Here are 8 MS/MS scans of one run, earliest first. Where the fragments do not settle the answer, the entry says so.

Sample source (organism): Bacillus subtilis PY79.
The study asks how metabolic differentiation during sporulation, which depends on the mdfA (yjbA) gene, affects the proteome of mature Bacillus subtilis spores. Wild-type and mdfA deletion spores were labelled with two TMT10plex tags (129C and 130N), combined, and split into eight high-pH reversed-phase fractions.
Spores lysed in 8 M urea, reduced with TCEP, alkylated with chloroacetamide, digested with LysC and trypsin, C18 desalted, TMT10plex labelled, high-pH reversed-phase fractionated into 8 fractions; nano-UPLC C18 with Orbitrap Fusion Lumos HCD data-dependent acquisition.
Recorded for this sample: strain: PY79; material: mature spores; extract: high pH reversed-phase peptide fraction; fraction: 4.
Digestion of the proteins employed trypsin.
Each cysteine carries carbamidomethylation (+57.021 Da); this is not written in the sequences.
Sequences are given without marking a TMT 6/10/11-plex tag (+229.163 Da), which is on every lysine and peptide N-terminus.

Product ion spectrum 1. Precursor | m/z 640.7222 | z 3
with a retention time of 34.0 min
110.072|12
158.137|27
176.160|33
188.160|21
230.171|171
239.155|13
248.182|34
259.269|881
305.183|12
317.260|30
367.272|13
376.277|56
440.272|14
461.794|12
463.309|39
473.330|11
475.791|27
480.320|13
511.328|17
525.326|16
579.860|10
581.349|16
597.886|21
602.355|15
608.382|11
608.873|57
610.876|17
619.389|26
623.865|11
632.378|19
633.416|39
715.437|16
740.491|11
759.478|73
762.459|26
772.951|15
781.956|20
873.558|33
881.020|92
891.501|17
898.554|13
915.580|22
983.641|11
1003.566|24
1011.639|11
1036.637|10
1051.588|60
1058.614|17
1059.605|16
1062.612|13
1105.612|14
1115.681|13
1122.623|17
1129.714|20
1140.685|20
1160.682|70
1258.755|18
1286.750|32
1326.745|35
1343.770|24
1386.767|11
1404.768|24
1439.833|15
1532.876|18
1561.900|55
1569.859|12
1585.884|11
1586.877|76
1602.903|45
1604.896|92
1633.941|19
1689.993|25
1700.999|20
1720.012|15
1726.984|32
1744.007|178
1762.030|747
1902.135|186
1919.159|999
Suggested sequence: KGDRLEEGISK with an M+1 precursor
Confidence: 0.90
Chemical formula: C75[13C]12H150N19[15N]3O25; Monoisotopic mass: 1918.1456 Da; Protein match: Glutamate-1-semialdehyde 2,1-aminomutase (hemL, P30949)
Fragment annotation: intact tag at 230.171, y1 at 376.277, y2 at 463.309, y4 at 633.416, b3 at 759.478, y5 at 762.459, y6 at 891.501, b4-NH3 at 898.554, b4 at 915.580, b5-NH3 at 1011.639, b6-NH3 at 1140.685, y8 at 1160.682, a7 at 1258.755, b7 at 1286.750, b8-NH3 at 1326.745, b8 at 1343.770, b9-NH3 at 1439.833, parent at 1919.159

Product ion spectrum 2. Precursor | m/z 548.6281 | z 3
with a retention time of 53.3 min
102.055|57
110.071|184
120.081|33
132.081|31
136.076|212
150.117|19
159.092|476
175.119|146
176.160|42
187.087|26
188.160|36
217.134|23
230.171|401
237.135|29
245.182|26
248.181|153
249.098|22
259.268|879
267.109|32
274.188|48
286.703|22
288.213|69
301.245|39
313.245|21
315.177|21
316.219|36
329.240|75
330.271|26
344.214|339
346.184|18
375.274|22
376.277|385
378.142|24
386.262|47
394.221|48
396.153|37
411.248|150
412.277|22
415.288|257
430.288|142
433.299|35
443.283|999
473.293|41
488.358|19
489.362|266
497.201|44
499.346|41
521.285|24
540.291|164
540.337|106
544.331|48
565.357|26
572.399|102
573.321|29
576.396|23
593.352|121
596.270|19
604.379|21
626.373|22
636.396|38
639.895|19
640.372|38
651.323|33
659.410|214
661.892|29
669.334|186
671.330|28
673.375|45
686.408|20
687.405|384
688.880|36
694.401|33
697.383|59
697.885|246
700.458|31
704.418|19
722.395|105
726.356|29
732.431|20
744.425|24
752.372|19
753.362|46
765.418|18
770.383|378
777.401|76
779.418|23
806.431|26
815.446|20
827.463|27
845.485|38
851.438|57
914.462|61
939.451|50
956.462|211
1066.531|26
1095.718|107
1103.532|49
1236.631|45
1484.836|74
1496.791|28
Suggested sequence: NVPFWTEEHVR with an M+1 precursor
Confidence: 0.90
Chemical formula: C73[13C]4H112N19[15N]O20; Monoisotopic mass: 1641.8466 Da; Protein match: ADP-dependent (S)-NAD(P)H-hydrate dehydratase (nnrD, P94368)
Fragment annotation: imm E at 102.055, imm H at 110.071, imm F at 120.081, imm W at 159.092, y1 at 175.119, intact tag at 230.171, int. HV at 237.135, int. EH-H2O at 249.098, int. EH at 267.109, y2 at 274.188, a1 at 316.219, b1 at 344.214, int. EEH-H2O at 378.142, y3-NH3 at 394.221, int. EEH at 396.153, y3 at 411.248, a2 at 415.288, b2 at 443.283, int. TEEH at 497.201, y4 at 540.291, b3 at 540.337, y5-H2O at 651.323, a4 at 659.410, y5 at 669.334, b4 at 687.405, y6-H2O at 752.372, y6-NH3 at 753.362, y6 at 770.383, y7 at 956.462, y8 at 1103.532

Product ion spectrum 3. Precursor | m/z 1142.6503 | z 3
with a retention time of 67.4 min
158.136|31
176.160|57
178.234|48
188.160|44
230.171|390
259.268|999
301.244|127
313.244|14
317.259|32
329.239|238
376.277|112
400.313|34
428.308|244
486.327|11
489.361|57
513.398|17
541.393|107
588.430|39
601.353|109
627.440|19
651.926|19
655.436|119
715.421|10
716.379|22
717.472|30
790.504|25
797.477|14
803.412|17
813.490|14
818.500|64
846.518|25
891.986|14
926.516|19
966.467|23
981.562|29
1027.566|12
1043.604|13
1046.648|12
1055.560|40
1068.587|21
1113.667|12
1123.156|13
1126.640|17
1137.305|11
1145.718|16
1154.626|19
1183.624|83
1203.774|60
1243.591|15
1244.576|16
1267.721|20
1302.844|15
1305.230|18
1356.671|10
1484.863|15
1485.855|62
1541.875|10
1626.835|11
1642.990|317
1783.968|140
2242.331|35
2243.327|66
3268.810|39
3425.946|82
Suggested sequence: VVINYYSN[Deamidated]KQDPNEVKEEVIK
Confidence: 0.90
Chemical formula: C144[13C]16H257N31[15N]4O46; Monoisotopic mass: 3424.9265 Da; Error: +0.7 ppm; Protein match: Glucose 1-dehydrogenase (gdh, P12310)
Fragment annotation: intact tag at 230.171, a1 at 301.244, b1 at 329.239, y1 at 376.277, a2 at 400.313, b2 at 428.308, int. KQ at 486.327, y2 at 489.361, a3 at 513.398, b3 at 541.393, y3 at 588.430, int. N[Deamidated]KQ at 601.353, a4 at 627.440, y7++ at 651.926, b4 at 655.436, int. EVKE at 715.421, int. N[Deamidated]KQD at 716.379, y4 at 717.472, a5 at 790.504, int. PNEVK at 797.477, b5 at 818.500, y5 at 846.518, int. PNEVKE at 926.516, b6 at 981.562, b7 at 1068.587, b8 at 1183.624, y6 at 1203.774, y7 at 1302.844, y10 at 1642.990, b11 at 1783.968, y13 at 2243.327, parent at 3425.946

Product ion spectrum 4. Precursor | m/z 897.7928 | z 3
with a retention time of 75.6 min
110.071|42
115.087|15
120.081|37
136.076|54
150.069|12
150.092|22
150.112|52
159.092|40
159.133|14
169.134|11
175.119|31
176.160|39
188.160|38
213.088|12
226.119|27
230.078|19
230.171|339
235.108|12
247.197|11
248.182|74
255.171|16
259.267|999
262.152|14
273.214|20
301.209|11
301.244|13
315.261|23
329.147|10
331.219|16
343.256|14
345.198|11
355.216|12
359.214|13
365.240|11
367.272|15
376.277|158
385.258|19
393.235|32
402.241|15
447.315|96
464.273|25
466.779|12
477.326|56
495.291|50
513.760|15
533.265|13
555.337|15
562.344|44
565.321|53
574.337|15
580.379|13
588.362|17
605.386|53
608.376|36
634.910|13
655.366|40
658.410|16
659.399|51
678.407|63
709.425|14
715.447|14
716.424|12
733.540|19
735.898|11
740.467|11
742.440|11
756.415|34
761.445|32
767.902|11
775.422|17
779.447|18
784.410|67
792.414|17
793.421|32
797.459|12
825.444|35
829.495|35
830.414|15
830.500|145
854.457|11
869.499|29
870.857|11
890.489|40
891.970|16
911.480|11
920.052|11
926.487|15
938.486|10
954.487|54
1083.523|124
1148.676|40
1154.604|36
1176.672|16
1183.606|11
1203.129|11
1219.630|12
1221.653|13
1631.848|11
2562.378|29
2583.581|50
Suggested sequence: YATLM[Oxidation]EWN[Deamidated]NVDYLPQQTK with an M+2 precursor
Confidence: 0.45
Runners-up: YATLM[Oxidation]EWNN[Deamidated]VDYLPQQTK with an M+2 precursor [0.40]; other [0.15]
Protein match: Probable hydrolase YhcX (yhcX, P54608)
Fragment annotation, assuming the first: imm Y at 136.076, imm W at 159.092, intact tag at 230.171, a1 at 365.240, y1 at 376.277, b1 at 393.235, b2 at 464.273, y2 at 477.326, b3 at 565.321, y3-NH3 at 588.362, y3 at 605.386, b4 at 678.407, y4-NH3 at 716.424, b5-CH4SO at 761.445, b5 at 825.444, y5 at 830.500, b6-CH4SO at 890.489, a6 at 926.487, b6 at 954.487

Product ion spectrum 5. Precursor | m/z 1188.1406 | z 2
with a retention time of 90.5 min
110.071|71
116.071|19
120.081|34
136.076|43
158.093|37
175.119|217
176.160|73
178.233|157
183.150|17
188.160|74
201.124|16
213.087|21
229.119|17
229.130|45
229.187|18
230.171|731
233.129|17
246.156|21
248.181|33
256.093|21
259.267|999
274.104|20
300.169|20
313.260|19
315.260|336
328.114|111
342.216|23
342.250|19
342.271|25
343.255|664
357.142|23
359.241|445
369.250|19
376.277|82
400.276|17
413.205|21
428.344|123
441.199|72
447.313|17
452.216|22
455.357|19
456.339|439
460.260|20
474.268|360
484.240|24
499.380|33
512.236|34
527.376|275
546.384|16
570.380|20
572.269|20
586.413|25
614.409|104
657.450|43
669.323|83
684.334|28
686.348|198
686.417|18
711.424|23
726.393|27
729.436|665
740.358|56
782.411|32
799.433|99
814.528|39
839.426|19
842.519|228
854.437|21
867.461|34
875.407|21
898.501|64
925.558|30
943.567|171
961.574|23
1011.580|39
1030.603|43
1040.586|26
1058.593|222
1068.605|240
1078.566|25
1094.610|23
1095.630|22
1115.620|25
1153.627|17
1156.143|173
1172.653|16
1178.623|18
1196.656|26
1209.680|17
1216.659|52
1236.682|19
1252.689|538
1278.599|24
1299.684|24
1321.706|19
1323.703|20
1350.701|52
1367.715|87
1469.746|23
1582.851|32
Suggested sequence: LIASDLTN[Deamidated]GTM[Oxidation]IVLPDDLAR with an M+1 precursor
Confidence: 0.90
Chemical formula: C100[13C]4H177N24[15N]O35S; Monoisotopic mass: 2373.2664 Da; Protein match: Uncharacterized protein YqhO (yqhO, P54513)
Fragment annotation: y1-NH3 at 158.093, y1 at 175.119, int. DL-CO at 201.124, int. PD at 213.087, int. DL at 229.119, y2-NH3 at 229.130, intact tag at 230.171, y2 at 246.156, int. ASD-H2O at 256.093, int. ASD at 274.104, a1 at 315.260, int. PDD at 328.114, y3-NH3 at 342.216, b1 at 343.255, y3 at 359.241, a2 at 428.344, int. LPDD at 441.199, b2 at 456.339, y4 at 474.268, a3 at 499.380, int. PDDLA at 512.236, b3 at 527.376, y5-NH3 at 572.269, a4 at 586.413, b4 at 614.409, y6-NH3 at 669.323, y6 at 686.348, b5-H2O at 711.424, b5 at 729.436, y7-NH3 at 782.411, y7 at 799.433, a6 at 814.528, b6 at 842.519, y8 at 898.501, b7-H2O at 925.558, b7 at 943.567, y9 at 1011.580, a8 at 1030.603, b8-H2O at 1040.586, b8 at 1058.593, b9 at 1115.620, b10 at 1216.659, y12-CH4SO at 1252.689, y13-CH4SO at 1367.715

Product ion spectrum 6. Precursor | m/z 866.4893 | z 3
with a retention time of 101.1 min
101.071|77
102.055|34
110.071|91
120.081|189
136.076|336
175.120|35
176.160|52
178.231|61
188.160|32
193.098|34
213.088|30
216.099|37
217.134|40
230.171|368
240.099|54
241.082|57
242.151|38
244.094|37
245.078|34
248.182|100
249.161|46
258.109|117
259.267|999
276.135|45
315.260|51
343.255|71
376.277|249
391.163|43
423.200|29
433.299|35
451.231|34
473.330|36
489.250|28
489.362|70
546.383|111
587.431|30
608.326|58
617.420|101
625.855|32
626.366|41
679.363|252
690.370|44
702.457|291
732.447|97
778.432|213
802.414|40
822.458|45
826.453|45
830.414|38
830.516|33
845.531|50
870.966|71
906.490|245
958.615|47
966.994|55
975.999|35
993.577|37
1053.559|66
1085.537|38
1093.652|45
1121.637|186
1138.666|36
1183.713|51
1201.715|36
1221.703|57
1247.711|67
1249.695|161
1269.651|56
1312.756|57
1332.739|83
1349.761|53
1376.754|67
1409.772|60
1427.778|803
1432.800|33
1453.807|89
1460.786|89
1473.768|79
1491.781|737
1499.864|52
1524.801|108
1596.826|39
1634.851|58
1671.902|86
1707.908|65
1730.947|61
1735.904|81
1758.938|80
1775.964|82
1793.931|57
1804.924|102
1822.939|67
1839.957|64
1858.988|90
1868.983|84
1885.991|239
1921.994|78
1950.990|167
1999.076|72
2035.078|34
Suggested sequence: NTYAVQFQDEIVLIDAGIK with an M+2 precursor
Confidence: 0.98
Chemical formula: C113[13C]8H193N25[15N]2O35; Monoisotopic mass: 2594.4361 Da; Protein match: Ribonuclease J1 (rnjA, Q45493)
Fragment annotation: imm Q at 101.071, imm E at 102.055, imm F at 120.081, imm Y at 136.076, intact tag at 230.171, int. AGI at 242.151, int. DAG at 244.094, y1 at 376.277, int. FQD at 391.163, y2 at 489.362, y3 at 546.383, b3 at 608.326, y4 at 617.420, b4 at 679.363, y5 at 732.447, b5 at 778.432, y6 at 845.531, b6 at 906.490, y7 at 958.615, b7 at 1053.559

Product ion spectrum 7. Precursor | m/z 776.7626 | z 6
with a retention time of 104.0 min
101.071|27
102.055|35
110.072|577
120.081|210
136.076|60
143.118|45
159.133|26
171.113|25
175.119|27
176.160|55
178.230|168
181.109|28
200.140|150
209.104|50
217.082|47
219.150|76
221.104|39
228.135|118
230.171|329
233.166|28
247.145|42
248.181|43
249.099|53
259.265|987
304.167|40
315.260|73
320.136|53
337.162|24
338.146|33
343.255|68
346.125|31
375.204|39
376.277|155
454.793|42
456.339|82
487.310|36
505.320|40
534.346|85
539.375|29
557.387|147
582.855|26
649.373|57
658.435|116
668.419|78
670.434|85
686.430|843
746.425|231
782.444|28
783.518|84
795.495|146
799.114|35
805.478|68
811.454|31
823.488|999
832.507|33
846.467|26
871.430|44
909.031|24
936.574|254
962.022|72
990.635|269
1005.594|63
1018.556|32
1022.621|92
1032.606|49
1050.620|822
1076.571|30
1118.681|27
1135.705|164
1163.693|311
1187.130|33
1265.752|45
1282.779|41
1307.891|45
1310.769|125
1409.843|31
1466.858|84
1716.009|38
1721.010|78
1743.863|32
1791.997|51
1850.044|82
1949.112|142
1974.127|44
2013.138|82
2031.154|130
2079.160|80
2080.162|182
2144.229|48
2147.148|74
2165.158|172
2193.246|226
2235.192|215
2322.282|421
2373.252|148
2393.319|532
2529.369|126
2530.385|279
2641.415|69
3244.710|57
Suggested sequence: ILTEHLNIFVGLTDEAQHAEIMVEKEEDQKEK with an M+2 precursor
Confidence: 0.98
Chemical formula: C195[13C]16H342N46[15N]4O64S; Monoisotopic mass: 4652.5183 Da; Protein match: DNA-directed RNA polymerase subunit alpha (rpoA, P20429)
Fragment annotation: imm Q at 101.071, imm E at 102.055, imm H at 110.072, imm F at 120.081, int. GL-CO at 143.118, int. GL at 171.113, int. HA-CO at 181.109, int. LN-CO at 200.140, int. HA at 209.104, int. TD at 217.082, int. FV-CO at 219.150, int. LN at 228.135, intact tag at 230.171, int. FV at 247.145, int. FVG at 304.167, a1 at 315.260, int. HAE-H2O at 320.136, int. AQH at 337.162, int. HAE at 338.146, b1 at 343.255, int. TDE at 346.125, int. NIF at 375.204, y1 at 376.277, b2 at 456.339, y2-H2O at 487.310, y2 at 505.320, b3-H2O at 539.375, b3 at 557.387, a4 at 658.435, b4-H2O at 668.419, b4 at 686.430, a5 at 795.495, b5-H2O at 805.478, b5 at 823.488, b6 at 936.574, y4 at 990.635, a7 at 1022.621, b7-H2O at 1032.606, b7 at 1050.620, a8 at 1135.705, b8 at 1163.693, a9 at 1282.779, b9 at 1310.769, b10 at 1409.843, b11 at 1466.858, y8 at 1721.010, y9 at 1850.044, y10 at 1949.112, y11 at 2080.162, y31-H2O++ at 2147.148, y12 at 2193.246, y13 at 2322.282, y14 at 2393.319, y15 at 2530.385, y16-NH3 at 2641.415, y22 at 3244.710

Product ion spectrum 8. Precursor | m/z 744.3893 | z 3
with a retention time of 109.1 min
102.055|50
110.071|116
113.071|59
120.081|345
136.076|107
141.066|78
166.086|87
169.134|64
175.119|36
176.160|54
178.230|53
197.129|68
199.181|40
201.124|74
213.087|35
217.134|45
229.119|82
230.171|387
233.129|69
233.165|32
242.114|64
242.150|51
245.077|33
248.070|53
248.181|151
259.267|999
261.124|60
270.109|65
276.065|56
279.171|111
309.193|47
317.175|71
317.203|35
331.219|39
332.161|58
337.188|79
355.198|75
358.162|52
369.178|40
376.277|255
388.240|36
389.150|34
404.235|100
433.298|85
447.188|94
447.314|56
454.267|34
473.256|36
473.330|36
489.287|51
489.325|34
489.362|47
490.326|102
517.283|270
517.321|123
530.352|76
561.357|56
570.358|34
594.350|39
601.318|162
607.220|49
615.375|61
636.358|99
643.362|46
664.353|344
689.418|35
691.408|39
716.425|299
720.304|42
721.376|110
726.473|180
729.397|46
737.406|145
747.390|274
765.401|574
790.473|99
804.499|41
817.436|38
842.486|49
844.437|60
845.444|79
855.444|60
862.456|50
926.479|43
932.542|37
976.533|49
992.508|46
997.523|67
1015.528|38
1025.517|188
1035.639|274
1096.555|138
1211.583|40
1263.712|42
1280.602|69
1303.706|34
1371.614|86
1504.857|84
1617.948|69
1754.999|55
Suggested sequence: TGEFTPYAN[Deamidated]CILQAGVLF
Confidence: 0.65
Runners-up: TGEFTPYANCILQAGVLF with an M+1 precursor [0.25]
Either deamidation, or the instrument picked a heavier isotope.
Protein match: D-ribose pyranase (rbsD, P36946)
Fragment annotation, assuming the first: imm E at 102.055, imm F at 120.081, imm Y at 136.076, y1 at 166.086, intact tag at 230.171, y2 at 279.171, b1 at 331.219, int. PYA at 332.161, b2 at 388.240, int. N[Deamidated]CI at 389.150, int. PYAN[Deamidated] at 447.188, a3 at 489.287, b3 at 517.283, int. PYAN[Deamidated]C at 607.220, a4 at 636.358, b4 at 664.353, int. PYAN[Deamidated]CI at 720.304, a5 at 737.406, b5-H2O at 747.390, b5 at 765.401, b6-H2O at 844.437, b6 at 862.456, a7 at 997.523, b7 at 1025.517, b8 at 1096.555, b9 at 1211.583, b10 at 1371.614